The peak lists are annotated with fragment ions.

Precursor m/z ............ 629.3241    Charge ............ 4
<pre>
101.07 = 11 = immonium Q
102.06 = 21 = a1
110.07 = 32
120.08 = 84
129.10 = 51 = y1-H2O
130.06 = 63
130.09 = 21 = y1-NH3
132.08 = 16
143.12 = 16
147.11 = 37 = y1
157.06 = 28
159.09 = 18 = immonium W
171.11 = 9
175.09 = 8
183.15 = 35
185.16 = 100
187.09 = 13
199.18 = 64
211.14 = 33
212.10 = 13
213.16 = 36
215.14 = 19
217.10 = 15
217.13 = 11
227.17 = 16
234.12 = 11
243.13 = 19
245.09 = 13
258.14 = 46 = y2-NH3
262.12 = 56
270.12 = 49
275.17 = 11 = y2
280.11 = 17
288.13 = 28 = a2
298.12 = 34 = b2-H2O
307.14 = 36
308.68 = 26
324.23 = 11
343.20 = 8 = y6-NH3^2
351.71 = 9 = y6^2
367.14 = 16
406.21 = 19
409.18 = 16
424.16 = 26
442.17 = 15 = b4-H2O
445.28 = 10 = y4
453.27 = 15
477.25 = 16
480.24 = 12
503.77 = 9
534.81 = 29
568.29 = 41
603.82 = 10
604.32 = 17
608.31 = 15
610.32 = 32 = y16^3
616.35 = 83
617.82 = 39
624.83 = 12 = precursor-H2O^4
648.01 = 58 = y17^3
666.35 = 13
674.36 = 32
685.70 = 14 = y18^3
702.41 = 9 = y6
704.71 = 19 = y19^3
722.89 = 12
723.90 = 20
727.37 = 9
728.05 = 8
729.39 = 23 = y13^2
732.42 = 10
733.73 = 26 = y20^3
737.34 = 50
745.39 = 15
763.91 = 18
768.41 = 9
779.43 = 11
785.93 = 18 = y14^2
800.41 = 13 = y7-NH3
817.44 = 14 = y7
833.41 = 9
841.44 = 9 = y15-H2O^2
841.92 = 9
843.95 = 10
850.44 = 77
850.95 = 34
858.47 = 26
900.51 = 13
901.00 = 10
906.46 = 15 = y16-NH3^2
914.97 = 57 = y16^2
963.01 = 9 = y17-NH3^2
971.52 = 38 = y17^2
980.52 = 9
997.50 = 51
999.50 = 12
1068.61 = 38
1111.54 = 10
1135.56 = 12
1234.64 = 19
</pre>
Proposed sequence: EWSGLLEELARN[Deamidated]GQIDKEAVQK
Reliability: good, 90%
Modifications: deamidation on N12
Protein: ATP-dependent 6-phosphofructokinase, platelet type (PFKP, Q01813)
Location: 140-161
Observed mass: 2513.267 Da

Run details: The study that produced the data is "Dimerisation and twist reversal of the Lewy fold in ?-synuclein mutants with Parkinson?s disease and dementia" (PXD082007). The biological source of the sample is Homo sapiens. Enzymatic digestion was performed using trypsin. Tandem mass spectra were obtained by HCD.